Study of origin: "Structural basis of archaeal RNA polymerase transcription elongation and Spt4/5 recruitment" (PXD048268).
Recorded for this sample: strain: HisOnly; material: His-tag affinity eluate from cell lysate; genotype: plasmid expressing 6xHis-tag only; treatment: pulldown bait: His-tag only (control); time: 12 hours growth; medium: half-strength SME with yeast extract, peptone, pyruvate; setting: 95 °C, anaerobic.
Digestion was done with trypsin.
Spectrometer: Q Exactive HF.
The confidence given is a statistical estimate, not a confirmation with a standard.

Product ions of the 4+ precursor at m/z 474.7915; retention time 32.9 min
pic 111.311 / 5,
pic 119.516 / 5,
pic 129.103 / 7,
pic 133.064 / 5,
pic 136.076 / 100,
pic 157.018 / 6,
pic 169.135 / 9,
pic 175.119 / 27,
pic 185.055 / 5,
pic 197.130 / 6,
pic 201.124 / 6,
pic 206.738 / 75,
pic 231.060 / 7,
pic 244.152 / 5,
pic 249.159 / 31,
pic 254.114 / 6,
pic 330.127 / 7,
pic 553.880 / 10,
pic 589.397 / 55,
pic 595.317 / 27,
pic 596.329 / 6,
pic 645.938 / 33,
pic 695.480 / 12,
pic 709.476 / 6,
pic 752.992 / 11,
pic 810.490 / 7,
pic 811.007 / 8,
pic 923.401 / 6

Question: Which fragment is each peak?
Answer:
175.119,y1 +R
709.476,y6
553.880,y9 2+ +LKR
589.397,y10 2+ +A
645.938,y11 2+ +I
695.480,y12 2+ +V
752.992,y13 2+ +D
810.490,y14 2+ +D
249.159,a2
169.135,int(PV-CO)
197.130,int(PV)
231.060,int(DD)
330.127,int(DDV)
136.076,immonium Y

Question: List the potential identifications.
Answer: {"YLDDVIALKRPVPLKR": "99%"}